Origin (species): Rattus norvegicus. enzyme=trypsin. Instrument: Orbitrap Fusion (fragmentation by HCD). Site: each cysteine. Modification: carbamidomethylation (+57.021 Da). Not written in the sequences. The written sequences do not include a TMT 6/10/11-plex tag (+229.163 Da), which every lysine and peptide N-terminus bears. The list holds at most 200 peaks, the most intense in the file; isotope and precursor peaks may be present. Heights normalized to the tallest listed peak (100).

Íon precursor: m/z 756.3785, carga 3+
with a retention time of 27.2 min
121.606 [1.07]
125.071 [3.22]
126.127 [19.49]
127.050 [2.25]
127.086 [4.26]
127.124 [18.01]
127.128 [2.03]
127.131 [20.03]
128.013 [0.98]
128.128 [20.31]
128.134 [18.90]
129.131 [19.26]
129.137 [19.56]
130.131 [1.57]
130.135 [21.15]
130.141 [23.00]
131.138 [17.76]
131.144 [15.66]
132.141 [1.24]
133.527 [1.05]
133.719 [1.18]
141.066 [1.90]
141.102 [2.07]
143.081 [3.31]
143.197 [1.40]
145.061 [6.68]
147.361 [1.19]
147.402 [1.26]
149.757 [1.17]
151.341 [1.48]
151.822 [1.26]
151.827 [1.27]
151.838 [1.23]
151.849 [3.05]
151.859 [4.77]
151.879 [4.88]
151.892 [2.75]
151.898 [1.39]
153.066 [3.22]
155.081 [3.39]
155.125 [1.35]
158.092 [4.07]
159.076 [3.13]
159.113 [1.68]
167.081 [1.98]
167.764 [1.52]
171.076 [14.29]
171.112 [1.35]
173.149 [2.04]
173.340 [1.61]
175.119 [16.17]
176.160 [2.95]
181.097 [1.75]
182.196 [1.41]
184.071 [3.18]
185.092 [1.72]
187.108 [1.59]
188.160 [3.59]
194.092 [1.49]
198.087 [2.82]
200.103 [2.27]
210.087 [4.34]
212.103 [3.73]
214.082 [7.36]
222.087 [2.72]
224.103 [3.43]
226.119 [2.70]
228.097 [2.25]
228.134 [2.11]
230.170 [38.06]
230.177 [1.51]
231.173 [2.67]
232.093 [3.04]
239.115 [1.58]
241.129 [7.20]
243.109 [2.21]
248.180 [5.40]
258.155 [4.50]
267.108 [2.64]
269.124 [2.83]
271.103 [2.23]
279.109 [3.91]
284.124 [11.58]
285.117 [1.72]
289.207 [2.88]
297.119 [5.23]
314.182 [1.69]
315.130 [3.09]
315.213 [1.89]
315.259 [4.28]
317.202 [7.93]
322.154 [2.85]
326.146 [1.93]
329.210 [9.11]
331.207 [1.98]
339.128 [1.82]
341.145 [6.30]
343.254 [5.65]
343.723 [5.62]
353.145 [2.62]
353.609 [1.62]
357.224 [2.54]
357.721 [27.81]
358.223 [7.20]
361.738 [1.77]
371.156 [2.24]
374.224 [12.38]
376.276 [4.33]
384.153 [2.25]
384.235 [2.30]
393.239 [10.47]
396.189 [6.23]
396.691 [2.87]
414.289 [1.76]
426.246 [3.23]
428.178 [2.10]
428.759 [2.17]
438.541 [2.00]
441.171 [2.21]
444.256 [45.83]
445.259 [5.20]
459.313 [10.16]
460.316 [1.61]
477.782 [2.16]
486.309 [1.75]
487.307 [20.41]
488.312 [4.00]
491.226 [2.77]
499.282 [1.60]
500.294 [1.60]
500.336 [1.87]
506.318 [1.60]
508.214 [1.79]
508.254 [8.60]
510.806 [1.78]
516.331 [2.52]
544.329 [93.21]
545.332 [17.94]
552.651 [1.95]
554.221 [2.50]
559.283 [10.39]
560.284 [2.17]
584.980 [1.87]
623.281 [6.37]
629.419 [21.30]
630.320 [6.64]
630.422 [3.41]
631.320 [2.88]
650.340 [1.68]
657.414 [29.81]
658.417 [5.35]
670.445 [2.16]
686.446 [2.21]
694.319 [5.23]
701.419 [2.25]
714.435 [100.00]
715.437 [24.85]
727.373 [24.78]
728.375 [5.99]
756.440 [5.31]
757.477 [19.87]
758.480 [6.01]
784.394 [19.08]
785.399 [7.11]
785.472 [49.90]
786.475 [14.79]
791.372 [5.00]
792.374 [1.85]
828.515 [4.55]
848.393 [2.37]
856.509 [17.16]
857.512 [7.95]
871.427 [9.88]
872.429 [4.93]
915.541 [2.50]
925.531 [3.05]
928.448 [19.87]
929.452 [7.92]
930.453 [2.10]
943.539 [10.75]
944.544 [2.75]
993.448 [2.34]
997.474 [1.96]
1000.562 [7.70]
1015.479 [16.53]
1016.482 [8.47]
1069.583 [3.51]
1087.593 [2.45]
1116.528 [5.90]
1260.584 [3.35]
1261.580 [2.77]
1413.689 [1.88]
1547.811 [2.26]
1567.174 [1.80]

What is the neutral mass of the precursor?
That works out to 2266.114 Da: (m/z − 1.00728) × 3.

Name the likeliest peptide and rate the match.
SGLGLGAASGSTSGSGPADSVM[Oxidation]R
Certainty: very strong
Next best: n/a

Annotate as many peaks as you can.
reporter ion: 126.13
internal SG-H2O: 127.05
internal GP-CO: 127.09
reporter ion: 127.12
reporter ion: 127.13
reporter ion: 127.13
reporter ion: 128.13
reporter ion: 128.13
reporter ion: 129.13
reporter ion: 129.14
reporter ion: 130.13
reporter ion: 130.14
reporter ion: 130.14
reporter ion: 131.14
reporter ion: 131.14
reporter ion iso1: 132.14
internal AS-H2O: 141.07
internal AA: 143.08
internal SG: 145.06
y2-NH3++: 153.07
internal GP: 155.08
y1-NH3: 158.09
internal AS: 159.08
internal SV-CO: 159.11
internal GL: 171.11
y1: 175.12
internal SV: 187.11
internal GAA: 200.10
internal SGS-H2O: 214.08
internal GPA: 226.12
internal GLG: 228.13
intact tag: 230.17
intact tag iso1: 231.17
internal SGS: 232.09
y2-CH4SO: 258.16
internal PAD: 284.12
a1: 289.21
b1: 317.20
y2: 322.15
internal GPAD: 341.15
y3-CH4SO: 357.22
internal PADS: 371.16
b2: 374.22
y7++: 396.19
y7++ iso1: 396.69
y4-CH4SO: 444.26
y4-CH4SO iso1: 445.26
a3: 459.31
a3 iso1: 460.32
b3: 487.31
b3 iso1: 488.31
y4-NH3: 491.23
y4: 508.25
a4: 516.33
b4: 544.33
b4 iso1: 545.33
y5-CH4SO: 559.28
y5-CH4SO iso1: 560.28
y5: 623.28
a5: 629.42
y6-CH4SO: 630.32
a5 iso1: 630.42
y6-CH4SO iso1: 631.32
b5: 657.41
b5 iso1: 658.42
y6: 694.32
b6: 714.44
b6 iso1: 715.44
y7-CH4SO: 727.37
y7-CH4SO iso1: 728.38
a7: 757.48
a7 iso1: 758.48
y8-CH4SO: 784.39
y8-CH4SO iso1: 785.40
b7: 785.47
b7 iso1: 786.48
y7: 791.37
y7 iso1: 792.37
a8: 828.52
y8: 848.39
b8: 856.51
b8 iso1: 857.51
y9-CH4SO: 871.43
y9-CH4SO iso1: 872.43
a9: 915.54
b9-H2O: 925.53
y10-CH4SO: 928.45
y10-CH4SO iso1: 929.45
y10-CH4SO iso2: 930.45
b9: 943.54
b9 iso1: 944.54
b10: 1000.56
y11-CH4SO: 1015.48
y11-CH4SO iso1: 1016.48
b11-H2O: 1069.58
b11: 1087.59
y12-CH4SO: 1116.53
y14-CH4SO: 1260.58
y14-CH4SO iso1: 1261.58

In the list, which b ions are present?
b1, b2, b3, b4, b5, b6, b7, b8, b9, b10 and b11.

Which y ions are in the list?
y1, y2, y4, y5, y6, y7 and y8.

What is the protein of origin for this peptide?
Microtubule-associated protein 6 (Map6, Q63560), residues 98 to 120.